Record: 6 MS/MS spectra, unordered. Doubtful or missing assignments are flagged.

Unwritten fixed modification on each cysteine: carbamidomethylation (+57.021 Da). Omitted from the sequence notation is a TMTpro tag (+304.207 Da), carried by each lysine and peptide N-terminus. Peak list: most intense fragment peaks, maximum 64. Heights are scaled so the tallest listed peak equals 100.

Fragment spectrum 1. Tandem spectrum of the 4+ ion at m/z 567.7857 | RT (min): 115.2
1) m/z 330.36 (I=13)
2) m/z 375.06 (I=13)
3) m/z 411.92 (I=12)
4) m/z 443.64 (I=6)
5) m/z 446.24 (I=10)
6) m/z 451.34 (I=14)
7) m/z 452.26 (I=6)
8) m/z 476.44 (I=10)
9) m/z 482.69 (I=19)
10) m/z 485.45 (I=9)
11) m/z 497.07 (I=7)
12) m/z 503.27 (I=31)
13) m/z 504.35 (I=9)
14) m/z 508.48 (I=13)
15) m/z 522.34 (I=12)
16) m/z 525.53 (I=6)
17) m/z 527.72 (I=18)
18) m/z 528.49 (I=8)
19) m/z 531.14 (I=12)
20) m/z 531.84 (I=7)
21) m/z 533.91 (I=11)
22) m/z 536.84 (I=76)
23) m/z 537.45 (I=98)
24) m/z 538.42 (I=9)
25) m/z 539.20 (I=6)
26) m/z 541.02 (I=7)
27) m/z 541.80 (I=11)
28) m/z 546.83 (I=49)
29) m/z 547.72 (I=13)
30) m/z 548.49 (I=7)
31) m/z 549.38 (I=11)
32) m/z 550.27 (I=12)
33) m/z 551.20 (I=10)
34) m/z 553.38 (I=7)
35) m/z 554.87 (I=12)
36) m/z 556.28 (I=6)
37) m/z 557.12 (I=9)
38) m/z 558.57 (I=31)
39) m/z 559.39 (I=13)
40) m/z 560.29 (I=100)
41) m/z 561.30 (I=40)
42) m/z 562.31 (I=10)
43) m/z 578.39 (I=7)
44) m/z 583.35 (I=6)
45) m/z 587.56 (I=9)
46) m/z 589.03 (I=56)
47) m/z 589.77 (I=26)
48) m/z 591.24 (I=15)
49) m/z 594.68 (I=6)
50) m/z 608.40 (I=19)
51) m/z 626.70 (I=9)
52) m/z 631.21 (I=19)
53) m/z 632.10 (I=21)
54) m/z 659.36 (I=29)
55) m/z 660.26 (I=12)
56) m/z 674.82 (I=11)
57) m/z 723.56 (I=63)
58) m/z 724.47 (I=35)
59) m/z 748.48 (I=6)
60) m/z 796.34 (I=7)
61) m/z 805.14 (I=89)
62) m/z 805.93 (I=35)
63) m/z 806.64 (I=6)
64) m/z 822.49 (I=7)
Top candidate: NAHSATTWSGQYVGGAEAR picked at isotope +1
Conf.: 80%
Not ruled out: N[Deamidated]AHSATTWSGQYVGGAEAR (prob. 10%)
What each peak is for the first candidate:
1) m/z 330.36 (I=13) "y7^2+"
2) m/z 375.06 (I=13) "y3"
3) m/z 411.92 (I=12) "y8^2+"
4) m/z 443.64 (I=6) "?"
5) m/z 446.24 (I=10) "y4"
6) m/z 451.34 (I=14) "?"
7) m/z 452.26 (I=6) "?"
8) m/z 476.44 (I=10) "?"
9) m/z 482.69 (I=19) "?"
10) m/z 485.45 (I=9) "?"
11) m/z 497.07 (I=7) "?"
12) m/z 503.27 (I=31) "y5"
13) m/z 504.35 (I=9) "?"
14) m/z 508.48 (I=13) "?"
15) m/z 522.34 (I=12) "?"
16) m/z 525.53 (I=6) "?"
17) m/z 527.72 (I=18) "?"
18) m/z 528.49 (I=8) "?"
19) m/z 531.14 (I=12) "?"
20) m/z 531.84 (I=7) "?"
21) m/z 533.91 (I=11) "?"
22) m/z 536.84 (I=76) "?"
23) m/z 537.45 (I=98) "?"
24) m/z 538.42 (I=9) "?"
25) m/z 539.20 (I=6) "?"
26) m/z 541.02 (I=7) "?"
27) m/z 541.80 (I=11) "?"
28) m/z 546.83 (I=49) "?"
29) m/z 547.72 (I=13) "?"
30) m/z 548.49 (I=7) "?"
31) m/z 549.38 (I=11) "?"
32) m/z 550.27 (I=12) "?"
33) m/z 551.20 (I=10) "?"
34) m/z 553.38 (I=7) "?"
35) m/z 554.87 (I=12) "?"
36) m/z 556.28 (I=6) "?"
37) m/z 557.12 (I=9) "?"
38) m/z 558.57 (I=31) "?"
39) m/z 559.39 (I=13) "?"
40) m/z 560.29 (I=100) "y6"
41) m/z 561.30 (I=40) "y6 isotope"
42) m/z 562.31 (I=10) "?"
43) m/z 578.39 (I=7) "?"
44) m/z 583.35 (I=6) "?"
45) m/z 587.56 (I=9) "b8^2+ or y17-H2O^3+"
46) m/z 589.03 (I=56) "?"
47) m/z 589.77 (I=26) "?"
48) m/z 591.24 (I=15) "?"
49) m/z 594.68 (I=6) "?"
50) m/z 608.40 (I=19) "?"
51) m/z 626.70 (I=9) "?"
52) m/z 631.21 (I=19) "?"
53) m/z 632.10 (I=21) "?"
54) m/z 659.36 (I=29) "y7 or b10^2+"
55) m/z 660.26 (I=12) "?"
56) m/z 674.82 (I=11) "?"
57) m/z 723.56 (I=63) "b11^2+"
58) m/z 724.47 (I=35) "?"
59) m/z 748.48 (I=6) "?"
60) m/z 796.34 (I=7) "?"
61) m/z 805.14 (I=89) "b12^2+"
62) m/z 805.93 (I=35) "?"
63) m/z 806.64 (I=6) "?"
64) m/z 822.49 (I=7) "y8"

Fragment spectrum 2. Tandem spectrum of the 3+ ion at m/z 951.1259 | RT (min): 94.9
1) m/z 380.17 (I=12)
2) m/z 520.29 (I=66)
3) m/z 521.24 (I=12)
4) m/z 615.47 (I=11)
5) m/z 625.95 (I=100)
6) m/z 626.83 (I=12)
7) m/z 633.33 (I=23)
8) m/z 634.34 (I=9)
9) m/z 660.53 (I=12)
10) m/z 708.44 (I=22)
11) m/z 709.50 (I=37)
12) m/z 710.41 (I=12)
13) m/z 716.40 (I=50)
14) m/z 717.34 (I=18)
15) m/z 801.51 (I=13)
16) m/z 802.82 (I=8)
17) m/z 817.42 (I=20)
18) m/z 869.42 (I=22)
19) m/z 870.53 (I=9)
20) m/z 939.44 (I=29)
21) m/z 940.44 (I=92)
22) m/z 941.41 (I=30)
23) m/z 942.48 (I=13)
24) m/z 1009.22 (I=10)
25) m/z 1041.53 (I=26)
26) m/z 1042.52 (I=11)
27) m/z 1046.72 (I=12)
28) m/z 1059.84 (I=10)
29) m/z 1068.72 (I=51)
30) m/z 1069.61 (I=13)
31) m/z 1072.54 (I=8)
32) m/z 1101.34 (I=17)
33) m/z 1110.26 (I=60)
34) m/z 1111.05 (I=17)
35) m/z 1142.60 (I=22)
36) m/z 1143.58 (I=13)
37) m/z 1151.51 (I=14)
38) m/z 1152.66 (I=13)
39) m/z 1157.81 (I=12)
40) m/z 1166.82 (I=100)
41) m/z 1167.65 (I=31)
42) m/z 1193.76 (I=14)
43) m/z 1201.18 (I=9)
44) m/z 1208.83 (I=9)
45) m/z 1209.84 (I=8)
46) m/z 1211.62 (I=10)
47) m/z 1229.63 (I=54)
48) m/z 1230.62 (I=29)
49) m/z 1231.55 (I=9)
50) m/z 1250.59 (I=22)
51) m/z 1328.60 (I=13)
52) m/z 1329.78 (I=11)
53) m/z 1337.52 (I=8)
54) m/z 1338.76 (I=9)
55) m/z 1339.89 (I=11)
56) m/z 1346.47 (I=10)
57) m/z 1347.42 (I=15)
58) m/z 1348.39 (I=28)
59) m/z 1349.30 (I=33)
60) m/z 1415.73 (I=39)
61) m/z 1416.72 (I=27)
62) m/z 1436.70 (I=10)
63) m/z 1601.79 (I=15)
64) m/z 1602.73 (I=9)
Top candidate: MSGECAPNVSVSVSTSHTT[Dehydrated]ISGGGSR
Conf.: 60%
Not ruled out: MSGECAPNVSVSVSTSHT[Dehydrated]TISGGGSR (prob. 15%); MSGECAPNVSVSVSTS[Dehydrated]HTTISGGGSR (prob. 10%)
Same sequence; the site is what is uncertain.
What each peak is for the first candidate:
1) m/z 380.17 (I=12) "?"
2) m/z 520.29 (I=66) "y6"
3) m/z 521.24 (I=12) "y6 isotope"
4) m/z 615.47 (I=11) "y13^2+"
5) m/z 625.95 (I=100) "b9^2+"
6) m/z 626.83 (I=12) "?"
7) m/z 633.33 (I=23) "y7"
8) m/z 634.34 (I=9) "y7 isotope"
9) m/z 660.53 (I=12) "?"
10) m/z 708.44 (I=22) "y15^2+"
11) m/z 709.50 (I=37) "b4"
12) m/z 710.41 (I=12) "b4 isotope"
13) m/z 716.40 (I=50) "y8"
14) m/z 717.34 (I=18) "y8 isotope"
15) m/z 801.51 (I=13) "y17^2+"
16) m/z 802.82 (I=8) "b13-H2O^2+"
17) m/z 817.42 (I=20) "y9"
18) m/z 869.42 (I=22) "b5"
19) m/z 870.53 (I=9) "b5 isotope"
20) m/z 939.44 (I=29) "?"
21) m/z 940.44 (I=92) "b6"
22) m/z 941.41 (I=30) "b6 isotope"
23) m/z 942.48 (I=13) "?"
24) m/z 1009.22 (I=10) "b17-H2O^2+"
25) m/z 1041.53 (I=26) "y11"
26) m/z 1042.52 (I=11) "y11 isotope"
27) m/z 1046.72 (I=12) "?"
28) m/z 1059.84 (I=10) "?"
29) m/z 1068.72 (I=51) "b18^2+"
30) m/z 1069.61 (I=13) "?"
31) m/z 1072.54 (I=8) "?"
32) m/z 1101.34 (I=17) "?"
33) m/z 1110.26 (I=60) "b19^2+"
34) m/z 1111.05 (I=17) "?"
35) m/z 1142.60 (I=22) "y12"
36) m/z 1143.58 (I=13) "y12 isotope"
37) m/z 1151.51 (I=14) "b8"
38) m/z 1152.66 (I=13) "?"
39) m/z 1157.81 (I=12) "b20-H2O^2+"
40) m/z 1166.82 (I=100) "b20^2+"
41) m/z 1167.65 (I=31) "?"
42) m/z 1193.76 (I=14) "?"
43) m/z 1201.18 (I=9) "b21-H2O^2+"
44) m/z 1208.83 (I=9) "y25^2+"
45) m/z 1209.84 (I=8) "?"
46) m/z 1211.62 (I=10) "y13-H2O"
47) m/z 1229.63 (I=54) "y13"
48) m/z 1230.62 (I=29) "y13 isotope"
49) m/z 1231.55 (I=9) "?"
50) m/z 1250.59 (I=22) "b9"
51) m/z 1328.60 (I=13) "y14"
52) m/z 1329.78 (I=11) "y14 isotope"
53) m/z 1337.52 (I=8) "b10"
54) m/z 1338.76 (I=9) "?"
55) m/z 1339.89 (I=11) "?"
56) m/z 1346.47 (I=10) "?"
57) m/z 1347.42 (I=15) "?"
58) m/z 1348.39 (I=28) "?"
59) m/z 1349.30 (I=33) "?"
60) m/z 1415.73 (I=39) "y15"
61) m/z 1416.72 (I=27) "y15 isotope"
62) m/z 1436.70 (I=10) "b11"
63) m/z 1601.79 (I=15) "y17"
64) m/z 1602.73 (I=9) "y17 isotope"

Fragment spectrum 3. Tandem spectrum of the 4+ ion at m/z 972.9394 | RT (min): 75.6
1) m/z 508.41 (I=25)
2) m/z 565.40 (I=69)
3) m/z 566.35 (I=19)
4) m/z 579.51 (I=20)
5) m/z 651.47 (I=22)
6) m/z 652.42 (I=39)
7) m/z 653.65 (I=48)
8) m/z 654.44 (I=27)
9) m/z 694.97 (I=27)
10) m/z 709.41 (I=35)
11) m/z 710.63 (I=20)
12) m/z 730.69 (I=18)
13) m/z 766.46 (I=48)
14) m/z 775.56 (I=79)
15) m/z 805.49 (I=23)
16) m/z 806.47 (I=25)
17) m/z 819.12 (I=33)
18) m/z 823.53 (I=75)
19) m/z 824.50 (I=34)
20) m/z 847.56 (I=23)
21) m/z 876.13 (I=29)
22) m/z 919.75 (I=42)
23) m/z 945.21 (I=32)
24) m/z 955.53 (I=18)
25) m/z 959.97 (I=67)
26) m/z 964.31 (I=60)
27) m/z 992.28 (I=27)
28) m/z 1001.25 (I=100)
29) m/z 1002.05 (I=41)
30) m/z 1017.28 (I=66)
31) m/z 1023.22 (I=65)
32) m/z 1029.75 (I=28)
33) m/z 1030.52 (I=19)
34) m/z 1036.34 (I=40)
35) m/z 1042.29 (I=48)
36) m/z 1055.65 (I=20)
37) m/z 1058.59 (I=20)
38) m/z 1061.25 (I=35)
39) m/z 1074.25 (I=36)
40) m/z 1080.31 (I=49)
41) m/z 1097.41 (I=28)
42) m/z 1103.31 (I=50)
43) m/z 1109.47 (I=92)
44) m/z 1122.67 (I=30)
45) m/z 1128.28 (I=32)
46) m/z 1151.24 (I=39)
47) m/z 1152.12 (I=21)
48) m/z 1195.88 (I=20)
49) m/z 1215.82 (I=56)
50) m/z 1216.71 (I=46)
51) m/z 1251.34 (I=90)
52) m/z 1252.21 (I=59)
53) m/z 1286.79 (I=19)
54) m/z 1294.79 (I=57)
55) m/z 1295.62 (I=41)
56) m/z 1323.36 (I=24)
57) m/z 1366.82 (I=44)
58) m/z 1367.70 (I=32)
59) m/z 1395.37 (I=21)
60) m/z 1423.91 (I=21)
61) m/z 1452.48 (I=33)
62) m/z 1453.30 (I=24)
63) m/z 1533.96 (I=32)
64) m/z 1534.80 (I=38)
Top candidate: no confident match

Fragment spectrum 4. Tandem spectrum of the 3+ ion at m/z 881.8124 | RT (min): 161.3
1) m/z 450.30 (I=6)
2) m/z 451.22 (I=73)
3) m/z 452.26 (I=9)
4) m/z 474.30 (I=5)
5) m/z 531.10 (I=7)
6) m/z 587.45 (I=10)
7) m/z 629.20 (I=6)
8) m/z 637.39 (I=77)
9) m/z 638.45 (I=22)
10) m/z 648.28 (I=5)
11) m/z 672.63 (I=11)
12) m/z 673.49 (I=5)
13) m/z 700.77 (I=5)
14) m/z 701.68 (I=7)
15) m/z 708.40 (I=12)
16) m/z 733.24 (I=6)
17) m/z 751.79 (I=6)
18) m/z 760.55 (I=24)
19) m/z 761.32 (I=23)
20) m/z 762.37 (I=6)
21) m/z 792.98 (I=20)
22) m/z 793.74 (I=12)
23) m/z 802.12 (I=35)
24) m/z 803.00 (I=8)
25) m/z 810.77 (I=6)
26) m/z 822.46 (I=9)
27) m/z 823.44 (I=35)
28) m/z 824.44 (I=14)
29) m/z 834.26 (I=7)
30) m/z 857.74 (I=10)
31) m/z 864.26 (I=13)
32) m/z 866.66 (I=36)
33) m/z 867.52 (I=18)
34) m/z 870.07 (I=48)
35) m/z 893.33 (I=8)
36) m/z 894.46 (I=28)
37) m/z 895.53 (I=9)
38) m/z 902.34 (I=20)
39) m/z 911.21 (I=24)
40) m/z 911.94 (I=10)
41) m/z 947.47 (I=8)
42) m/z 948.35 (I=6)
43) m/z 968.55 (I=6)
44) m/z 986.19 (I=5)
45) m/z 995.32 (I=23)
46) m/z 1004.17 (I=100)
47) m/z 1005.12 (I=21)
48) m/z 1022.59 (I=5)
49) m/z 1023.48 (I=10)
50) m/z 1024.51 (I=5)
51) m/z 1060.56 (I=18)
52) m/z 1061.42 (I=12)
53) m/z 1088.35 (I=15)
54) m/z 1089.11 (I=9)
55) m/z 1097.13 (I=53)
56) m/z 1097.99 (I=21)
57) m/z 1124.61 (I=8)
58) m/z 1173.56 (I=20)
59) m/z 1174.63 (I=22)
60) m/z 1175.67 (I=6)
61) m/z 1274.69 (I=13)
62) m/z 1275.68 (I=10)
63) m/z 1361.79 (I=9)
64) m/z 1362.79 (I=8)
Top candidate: INTQWLLTSGTTEAN[Deamidated]AWK
Conf.: 98%
What each peak is:
1) m/z 450.30 (I=6) "?"
2) m/z 451.22 (I=73) "y1"
3) m/z 452.26 (I=9) "y1 isotope"
4) m/z 474.30 (I=5) "?"
5) m/z 531.10 (I=7) "?"
6) m/z 587.45 (I=10) "b7^2+"
7) m/z 629.20 (I=6) "?"
8) m/z 637.39 (I=77) "y2"
9) m/z 638.45 (I=22) "y2 isotope"
10) m/z 648.28 (I=5) "?"
11) m/z 672.63 (I=11) "?"
12) m/z 673.49 (I=5) "?"
13) m/z 700.77 (I=5) "b10-H2O^2+"
14) m/z 701.68 (I=7) "?"
15) m/z 708.40 (I=12) "y3"
16) m/z 733.24 (I=6) "?"
17) m/z 751.79 (I=6) "?"
18) m/z 760.55 (I=24) "b11^2+"
19) m/z 761.32 (I=23) "?"
20) m/z 762.37 (I=6) "?"
21) m/z 792.98 (I=20) "?"
22) m/z 793.74 (I=12) "?"
23) m/z 802.12 (I=35) "b12-H2O^2+"
24) m/z 803.00 (I=8) "?"
25) m/z 810.77 (I=6) "?"
26) m/z 822.46 (I=9) "?"
27) m/z 823.44 (I=35) "y4"
28) m/z 824.44 (I=14) "y4 isotope"
29) m/z 834.26 (I=7) "?"
30) m/z 857.74 (I=10) "?"
31) m/z 864.26 (I=13) "?"
32) m/z 866.66 (I=36) "b13-H2O^2+"
33) m/z 867.52 (I=18) "?"
34) m/z 870.07 (I=48) "?"
35) m/z 893.33 (I=8) "?"
36) m/z 894.46 (I=28) "y5"
37) m/z 895.53 (I=9) "y5 isotope"
38) m/z 902.34 (I=20) "?"
39) m/z 911.21 (I=24) "b14^2+"
40) m/z 911.94 (I=10) "?"
41) m/z 947.47 (I=8) "b5"
42) m/z 948.35 (I=6) "b5 isotope"
43) m/z 968.55 (I=6) "b15^2+"
44) m/z 986.19 (I=5) "?"
45) m/z 995.32 (I=23) "?"
46) m/z 1004.17 (I=100) "b16^2+"
47) m/z 1005.12 (I=21) "?"
48) m/z 1022.59 (I=5) "?"
49) m/z 1023.48 (I=10) "y6"
50) m/z 1024.51 (I=5) "y6 isotope"
51) m/z 1060.56 (I=18) "b6"
52) m/z 1061.42 (I=12) "b6 isotope"
53) m/z 1088.35 (I=15) "?"
54) m/z 1089.11 (I=9) "?"
55) m/z 1097.13 (I=53) "b17^2+"
56) m/z 1097.99 (I=21) "?"
57) m/z 1124.61 (I=8) "y7"
58) m/z 1173.56 (I=20) "b7"
59) m/z 1174.63 (I=22) "?"
60) m/z 1175.67 (I=6) "?"
61) m/z 1274.69 (I=13) "b8"
62) m/z 1275.68 (I=10) "b8 isotope"
63) m/z 1361.79 (I=9) "b9"
64) m/z 1362.79 (I=8) "b9 isotope"

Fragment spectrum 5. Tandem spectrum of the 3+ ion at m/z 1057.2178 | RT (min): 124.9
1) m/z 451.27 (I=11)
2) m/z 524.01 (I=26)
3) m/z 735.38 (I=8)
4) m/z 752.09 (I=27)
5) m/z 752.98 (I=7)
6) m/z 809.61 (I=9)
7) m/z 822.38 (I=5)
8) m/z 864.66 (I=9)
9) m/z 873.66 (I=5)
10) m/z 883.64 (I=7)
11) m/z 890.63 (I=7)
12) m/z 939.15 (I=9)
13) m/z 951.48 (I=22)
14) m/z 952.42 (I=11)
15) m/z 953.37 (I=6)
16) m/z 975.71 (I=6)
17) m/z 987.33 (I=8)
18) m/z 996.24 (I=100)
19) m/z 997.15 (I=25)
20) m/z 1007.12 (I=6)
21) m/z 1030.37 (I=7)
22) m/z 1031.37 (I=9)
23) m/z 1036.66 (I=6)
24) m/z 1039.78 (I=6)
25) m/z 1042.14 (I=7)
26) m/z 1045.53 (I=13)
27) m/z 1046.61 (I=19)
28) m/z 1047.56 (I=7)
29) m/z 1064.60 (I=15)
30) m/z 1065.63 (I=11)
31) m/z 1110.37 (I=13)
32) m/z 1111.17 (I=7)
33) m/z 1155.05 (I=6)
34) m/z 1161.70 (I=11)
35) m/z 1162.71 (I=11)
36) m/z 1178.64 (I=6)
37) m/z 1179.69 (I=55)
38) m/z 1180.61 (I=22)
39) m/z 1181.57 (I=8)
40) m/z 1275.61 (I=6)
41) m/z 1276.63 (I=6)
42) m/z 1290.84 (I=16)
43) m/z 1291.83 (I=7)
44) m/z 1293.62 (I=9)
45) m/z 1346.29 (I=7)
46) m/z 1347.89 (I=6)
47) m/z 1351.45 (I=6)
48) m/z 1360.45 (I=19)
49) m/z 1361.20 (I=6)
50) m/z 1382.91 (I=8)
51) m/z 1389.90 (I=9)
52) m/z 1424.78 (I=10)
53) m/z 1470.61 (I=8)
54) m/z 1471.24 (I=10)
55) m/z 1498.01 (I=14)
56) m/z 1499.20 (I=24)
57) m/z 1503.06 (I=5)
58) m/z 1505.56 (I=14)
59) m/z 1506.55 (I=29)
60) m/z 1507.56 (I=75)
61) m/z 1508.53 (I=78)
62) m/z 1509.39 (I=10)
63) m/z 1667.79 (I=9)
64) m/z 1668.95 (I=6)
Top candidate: TSQNSELN[Deamidated]NMQDLVEDYKK
Conf.: 80%
Not ruled out: TSQNSELNN[Deamidated]MQDLVEDYKK (prob. 15%)
Same sequence; the site is what is uncertain.
What each peak is for the first candidate:
1) m/z 451.27 (I=11) "y1"
2) m/z 524.01 (I=26) "y3^2+"
3) m/z 735.38 (I=8) "b4"
4) m/z 752.09 (I=27) "y7^2+"
5) m/z 752.98 (I=7) "?"
6) m/z 809.61 (I=9) "y8^2+"
7) m/z 822.38 (I=5) "b5"
8) m/z 864.66 (I=9) "y9-H2O^2+"
9) m/z 873.66 (I=5) "y9^2+"
10) m/z 883.64 (I=7) "y2"
11) m/z 890.63 (I=7) "?"
12) m/z 939.15 (I=9) "y10^2+"
13) m/z 951.48 (I=22) "b6"
14) m/z 952.42 (I=11) "b6 isotope"
15) m/z 953.37 (I=6) "?"
16) m/z 975.71 (I=6) "?"
17) m/z 987.33 (I=8) "?"
18) m/z 996.24 (I=100) "y11^2+"
19) m/z 997.15 (I=25) "?"
20) m/z 1007.12 (I=6) "?"
21) m/z 1030.37 (I=7) "?"
22) m/z 1031.37 (I=9) "?"
23) m/z 1036.66 (I=6) "a7"
24) m/z 1039.78 (I=6) "?"
25) m/z 1042.14 (I=7) "?"
26) m/z 1045.53 (I=13) "?"
27) m/z 1046.61 (I=19) "y3"
28) m/z 1047.56 (I=7) "?"
29) m/z 1064.60 (I=15) "b7"
30) m/z 1065.63 (I=11) "b7 isotope"
31) m/z 1110.37 (I=13) "y13^2+"
32) m/z 1111.17 (I=7) "?"
33) m/z 1155.05 (I=6) "?"
34) m/z 1161.70 (I=11) "y4"
35) m/z 1162.71 (I=11) "?"
36) m/z 1178.64 (I=6) "?"
37) m/z 1179.69 (I=55) "b8"
38) m/z 1180.61 (I=22) "b8 isotope"
39) m/z 1181.57 (I=8) "?"
40) m/z 1275.61 (I=6) "?"
41) m/z 1276.63 (I=6) "?"
42) m/z 1290.84 (I=16) "y5"
43) m/z 1291.83 (I=7) "y5 isotope"
44) m/z 1293.62 (I=9) "b9"
45) m/z 1346.29 (I=7) "?"
46) m/z 1347.89 (I=6) "?"
47) m/z 1351.45 (I=6) "?"
48) m/z 1360.45 (I=19) "b18^2+"
49) m/z 1361.20 (I=6) "?"
50) m/z 1382.91 (I=8) "y18^2+"
51) m/z 1389.90 (I=9) "y6"
52) m/z 1424.78 (I=10) "b10"
53) m/z 1470.61 (I=8) "?"
54) m/z 1471.24 (I=10) "?"
55) m/z 1498.01 (I=14) "?"
56) m/z 1499.20 (I=24) "?"
57) m/z 1503.06 (I=5) "y7"
58) m/z 1505.56 (I=14) "?"
59) m/z 1506.55 (I=29) "?"
60) m/z 1507.56 (I=75) "?"
61) m/z 1508.53 (I=78) "?"
62) m/z 1509.39 (I=10) "?"
63) m/z 1667.79 (I=9) "b12"
64) m/z 1668.95 (I=6) "b12 isotope"

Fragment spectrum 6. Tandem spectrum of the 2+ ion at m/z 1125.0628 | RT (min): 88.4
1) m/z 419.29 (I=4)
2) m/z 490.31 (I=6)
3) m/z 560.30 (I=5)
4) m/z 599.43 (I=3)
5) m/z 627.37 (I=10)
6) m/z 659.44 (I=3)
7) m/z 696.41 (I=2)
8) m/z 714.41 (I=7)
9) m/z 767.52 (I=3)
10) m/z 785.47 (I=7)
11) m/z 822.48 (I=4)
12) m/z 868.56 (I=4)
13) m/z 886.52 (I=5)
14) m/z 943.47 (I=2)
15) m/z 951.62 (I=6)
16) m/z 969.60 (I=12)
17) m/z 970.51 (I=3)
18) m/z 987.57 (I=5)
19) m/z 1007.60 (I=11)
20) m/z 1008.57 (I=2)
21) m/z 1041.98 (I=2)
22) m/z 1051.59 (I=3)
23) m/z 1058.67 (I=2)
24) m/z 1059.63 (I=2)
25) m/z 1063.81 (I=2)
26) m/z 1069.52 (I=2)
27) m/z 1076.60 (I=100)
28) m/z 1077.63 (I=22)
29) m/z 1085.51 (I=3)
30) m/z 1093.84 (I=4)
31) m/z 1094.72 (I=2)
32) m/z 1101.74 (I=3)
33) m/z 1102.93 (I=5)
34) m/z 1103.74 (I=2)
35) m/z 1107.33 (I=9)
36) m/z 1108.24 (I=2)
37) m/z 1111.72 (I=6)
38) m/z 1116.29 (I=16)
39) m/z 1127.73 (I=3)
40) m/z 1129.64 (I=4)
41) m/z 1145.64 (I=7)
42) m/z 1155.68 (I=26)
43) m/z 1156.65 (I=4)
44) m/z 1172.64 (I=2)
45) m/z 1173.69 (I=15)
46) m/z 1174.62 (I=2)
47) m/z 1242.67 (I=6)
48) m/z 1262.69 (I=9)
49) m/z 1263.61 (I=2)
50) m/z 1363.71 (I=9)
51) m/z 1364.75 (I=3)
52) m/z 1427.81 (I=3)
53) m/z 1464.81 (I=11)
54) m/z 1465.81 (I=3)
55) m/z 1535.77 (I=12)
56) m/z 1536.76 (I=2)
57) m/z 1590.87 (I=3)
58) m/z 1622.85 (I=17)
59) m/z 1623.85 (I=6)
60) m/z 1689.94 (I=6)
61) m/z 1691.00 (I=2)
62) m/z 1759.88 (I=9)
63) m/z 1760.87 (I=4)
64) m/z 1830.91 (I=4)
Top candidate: NAHSATTWS[Dehydrated]GQYVGGAEAR
Conf.: 90%
What each peak is:
1) m/z 419.29 (I=4) "b1"
2) m/z 490.31 (I=6) "b2"
3) m/z 560.30 (I=5) "y6"
4) m/z 599.43 (I=3) "a3"
5) m/z 627.37 (I=10) "b3"
6) m/z 659.44 (I=3) "y7"
7) m/z 696.41 (I=2) "b4-H2O"
8) m/z 714.41 (I=7) "b4"
9) m/z 767.52 (I=3) "b5-H2O"
10) m/z 785.47 (I=7) "b5"
11) m/z 822.48 (I=4) "y8"
12) m/z 868.56 (I=4) "b6-H2O"
13) m/z 886.52 (I=5) "b6"
14) m/z 943.47 (I=2) "?"
15) m/z 951.62 (I=6) "?"
16) m/z 969.60 (I=12) "b7-H2O"
17) m/z 970.51 (I=3) "?"
18) m/z 987.57 (I=5) "b7"
19) m/z 1007.60 (I=11) "y10"
20) m/z 1008.57 (I=2) "y10 isotope"
21) m/z 1041.98 (I=2) "?"
22) m/z 1051.59 (I=3) "?"
23) m/z 1058.67 (I=2) "?"
24) m/z 1059.63 (I=2) "y11-NH3"
25) m/z 1063.81 (I=2) "?"
26) m/z 1069.52 (I=2) "?"
27) m/z 1076.60 (I=100) "y11"
28) m/z 1077.63 (I=22) "y11 isotope"
29) m/z 1085.51 (I=3) "?"
30) m/z 1093.84 (I=4) "?"
31) m/z 1094.72 (I=2) "?"
32) m/z 1101.74 (I=3) "?"
33) m/z 1102.93 (I=5) "?"
34) m/z 1103.74 (I=2) "?"
35) m/z 1107.33 (I=9) "?"
36) m/z 1108.24 (I=2) "?"
37) m/z 1111.72 (I=6) "?"
38) m/z 1116.29 (I=16) "parent-H2O^2+"
39) m/z 1127.73 (I=3) "?"
40) m/z 1129.64 (I=4) "?"
41) m/z 1145.64 (I=7) "a8"
42) m/z 1155.68 (I=26) "b8-H2O"
43) m/z 1156.65 (I=4) "?"
44) m/z 1172.64 (I=2) "?"
45) m/z 1173.69 (I=15) "b8"
46) m/z 1174.62 (I=2) "b8 isotope"
47) m/z 1242.67 (I=6) "b9"
48) m/z 1262.69 (I=9) "y12"
49) m/z 1263.61 (I=2) "y12 isotope"
50) m/z 1363.71 (I=9) "y13"
51) m/z 1364.75 (I=3) "y13 isotope"
52) m/z 1427.81 (I=3) "b11"
53) m/z 1464.81 (I=11) "y14"
54) m/z 1465.81 (I=3) "y14 isotope"
55) m/z 1535.77 (I=12) "y15"
56) m/z 1536.76 (I=2) "y15 isotope"
57) m/z 1590.87 (I=3) "b12"
58) m/z 1622.85 (I=17) "y16"
59) m/z 1623.85 (I=6) "y16 isotope"
60) m/z 1689.94 (I=6) "b13"
61) m/z 1691.00 (I=2) "b13 isotope"
62) m/z 1759.88 (I=9) "y17"
63) m/z 1760.87 (I=4) "y17 isotope"
64) m/z 1830.91 (I=4) "y18"

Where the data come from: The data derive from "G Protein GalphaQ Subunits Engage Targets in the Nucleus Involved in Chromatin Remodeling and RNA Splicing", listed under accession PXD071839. The sample was obtained from Homo sapiens. Experimental condition: strain: HEK293A; material: cells; extract: streptavidin pulldown of biotinylated proteins; multiplexed conditions: Galphaq(Q209L)-TurboID, Galphaq(wild type)-TurboID, TurboID-CaaX control. Protease for the digest: trypsin. Acquired on Orbitrap Fusion with CID. Fragments were measured at unit resolution, so match them within 0.5 m/z.